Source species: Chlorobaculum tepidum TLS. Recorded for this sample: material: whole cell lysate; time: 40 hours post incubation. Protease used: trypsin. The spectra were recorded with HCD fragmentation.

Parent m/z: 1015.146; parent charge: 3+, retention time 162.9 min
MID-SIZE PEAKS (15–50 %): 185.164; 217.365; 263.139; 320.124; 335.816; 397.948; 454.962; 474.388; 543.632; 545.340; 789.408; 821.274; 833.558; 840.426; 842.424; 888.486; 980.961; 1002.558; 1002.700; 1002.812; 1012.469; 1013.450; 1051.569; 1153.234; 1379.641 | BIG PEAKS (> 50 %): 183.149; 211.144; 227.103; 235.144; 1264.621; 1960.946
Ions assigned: 545.340 [y4], 789.408 [y6 +ED], 888.486 [y7 +V], 1264.621 [y10 +FND], 1379.641 [y11 +D], 1012.469 [y17(2+)], 263.139 [b2 +YV], 235.144 [a2], 320.124 [DGF internal]
Best hit: YVDGFEPLVPETGM[+15.9949]IDFNDVEDLERK - 90%
Calculated monoisotopic mass: 3042.4168 Da
Matched intensity: 33%
Organism: Chlorobaculum tepidum
Stretches of unproven order: Y1-V2, D3-V9, P10-I15, F17-D19, E21-D22, L23-K26